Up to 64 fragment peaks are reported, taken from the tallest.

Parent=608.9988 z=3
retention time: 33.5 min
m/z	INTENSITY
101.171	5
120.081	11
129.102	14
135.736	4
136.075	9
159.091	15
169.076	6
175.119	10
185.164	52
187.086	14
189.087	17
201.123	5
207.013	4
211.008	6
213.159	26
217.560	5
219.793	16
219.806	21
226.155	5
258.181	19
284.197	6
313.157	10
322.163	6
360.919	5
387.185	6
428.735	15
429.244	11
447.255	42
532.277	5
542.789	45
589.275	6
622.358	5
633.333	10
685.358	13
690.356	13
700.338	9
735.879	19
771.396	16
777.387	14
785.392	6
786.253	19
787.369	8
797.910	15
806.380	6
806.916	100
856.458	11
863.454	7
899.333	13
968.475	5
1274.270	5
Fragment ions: [(175.12, "y1 +R"), (685.36, "y7"), (735.88, "y14(2+)"), (771.40, "y15(2+) +A"), (806.92, "y16(2+) +A"), (213.16, "b2 +LV"), (284.20, "b3 +A"), (856.46, "b8"), (797.91, "y16-H2O(2+)"), (185.16, "a2")]
Peptide call: LVAAVLQ[Deamidated]C[Carbamidomethyl]ARGGGGEPLR
Match confidence: fair, 65%
Neutral mass: 1823.975 Da

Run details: enzyme=trypsin.